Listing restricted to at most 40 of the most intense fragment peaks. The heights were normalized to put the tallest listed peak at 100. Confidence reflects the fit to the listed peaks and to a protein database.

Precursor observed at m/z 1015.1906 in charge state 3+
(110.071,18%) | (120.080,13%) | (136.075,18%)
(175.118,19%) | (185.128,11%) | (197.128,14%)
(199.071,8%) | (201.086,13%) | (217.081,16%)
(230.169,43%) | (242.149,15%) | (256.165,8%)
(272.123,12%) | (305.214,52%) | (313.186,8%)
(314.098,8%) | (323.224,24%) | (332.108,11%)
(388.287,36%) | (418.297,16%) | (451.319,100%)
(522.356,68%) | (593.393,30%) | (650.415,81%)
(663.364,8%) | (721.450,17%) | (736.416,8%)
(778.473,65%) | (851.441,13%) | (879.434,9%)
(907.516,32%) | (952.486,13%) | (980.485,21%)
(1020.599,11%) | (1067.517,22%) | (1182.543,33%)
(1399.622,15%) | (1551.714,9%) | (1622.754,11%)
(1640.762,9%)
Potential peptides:
1. SEDSTK[TMTpro]DDTDLGALAAEIEGAGAAK[TMTpro] (confidence 99%)
Modified residues: a TMTpro tag on K6 and a TMTpro tag on K25
Formula: C115[13C]14H213N29[15N]4O50
Theoretical neutral mass: 3042.5490 Da
Matched intensity: 69%
Bonds covered: 13 of 24
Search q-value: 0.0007
Organism: Mus musculus
Observed mass: 3042.550 Da
Residues the ladder does not order: S1-E2, S4-K6, T9-E17
Interpreted peaks: 185.128 = internal AL, 199.071 = b2-H2O, 201.086 = internal AE, 217.081 = b2, 242.149 = internal LGA, 256.165 = internal ALA, 272.123 = internal AAE, 305.214 = whole tag, 313.186 = internal GALA, 314.098 = b3-H2O, 332.108 = b3, 451.319 = y1, 522.356 = y2, 593.393 = y3, 650.415 = y4, 663.364 = internal K[TMTpro]DD, 721.450 = y5, 736.416 = internal DSTK[TMTpro], 778.473 = y6, 907.516 = y7, 952.486 = b6, 1020.599 = y8, 1067.517 = b7, 1182.543 = b8

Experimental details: Organism of origin: Mus musculus. Sample conditions: material: chondrocytes; extract: total protein (unenriched); fraction: 01. The protein sample was treated with trypsin for digestion. Measured on Orbitrap Fusion Lumos.